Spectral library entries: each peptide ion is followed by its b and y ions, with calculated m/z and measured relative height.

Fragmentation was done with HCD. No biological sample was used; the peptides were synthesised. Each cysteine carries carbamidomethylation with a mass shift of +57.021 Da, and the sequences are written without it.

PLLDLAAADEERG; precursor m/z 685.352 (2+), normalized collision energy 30
211.14 100 b2
232.14 6 y2
324.23 23 b3
361.18 11 y3
439.26 70 b4
490.23 21 y4
552.34 13 b5
605.25 15 y5
623.38 9 b6
694.41 6 b7
747.33 74 y7
818.36 98 y8
931.45 49 y9
1046.47 70 y10
1159.56 85 y11
1272.64 17 y12

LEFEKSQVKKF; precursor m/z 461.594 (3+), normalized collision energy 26
166.09 2 y1
243.13 20 b2
294.18 4 y2
422.28 2 y3
432.77 4 y7²⁺
497.29 8 y8²⁺
521.34 1 y4
570.82 100 y9²⁺
609.35 2 b10²⁺
635.35 38 y10²⁺
736.44 3 y6
864.53 2 y7

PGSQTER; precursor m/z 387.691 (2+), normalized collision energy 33
155.08 14 b2
175.12 20 y1
242.11 3 b3
304.16 3 y2
370.17 3 b4
405.21 9 y3
533.27 6 y4
620.30 26 y5
677.32 100 y6

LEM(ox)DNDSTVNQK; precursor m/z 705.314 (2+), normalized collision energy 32
147.11 19 y1
243.13 56 b2
275.17 21 y2
389.21 100 y3
390.17 11 b3
488.28 32 y4
505.20 7 b4
584.25 22 y10²⁺
589.33 29 y5
619.24 3 b5
648.77 4 y11²⁺
676.36 52 y6
734.27 7 b6
791.39 40 y7
905.43 34 y8
1020.46 56 y9
1167.49 31 y10
1296.54 4 y11

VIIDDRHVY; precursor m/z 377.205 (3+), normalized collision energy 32
182.08 26 y1
213.16 9 b2
281.15 10 y2
287.66 3 y4²⁺
345.17 12 y5²⁺
402.69 7 y6²⁺
418.21 9 y3
425.23 1 b7²⁺
459.23 17 y7²⁺
515.77 3 y8²⁺
574.31 24 y4
689.34 45 y5
712.40 2 b6
804.36 100 y6
849.46 2 b7
917.45 26 y7

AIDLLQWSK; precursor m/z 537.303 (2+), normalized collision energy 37
147.11 29 y1
185.13 68 b2
234.14 38 y2
300.16 76 b3
413.24 10 b4
420.22 100 y3
548.28 38 y4
661.37 48 y5
774.45 27 y6
889.48 84 y7
1002.56 1 y8

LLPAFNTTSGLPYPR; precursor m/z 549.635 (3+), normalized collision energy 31
175.12 7 y1
227.18 21 b2
266.65 37 y4²⁺
272.17 13 y2
323.19 1 y5²⁺
435.24 7 y3
532.29 100 y4
702.39 10 y6
710.86 2 y13²⁺
789.43 3 y7
890.47 1 y8
991.52 2 y9
1105.56 2 y10
1252.63 1 y11

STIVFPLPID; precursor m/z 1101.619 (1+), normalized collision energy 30
189.09 2 b2
247.13 2 y2
302.17 20 b3
344.18 100 y3
401.24 25 b4
457.27 7 y4
548.31 6 b5
554.32 21 y5
645.36 7 b6
701.39 13 y6
758.44 2 b7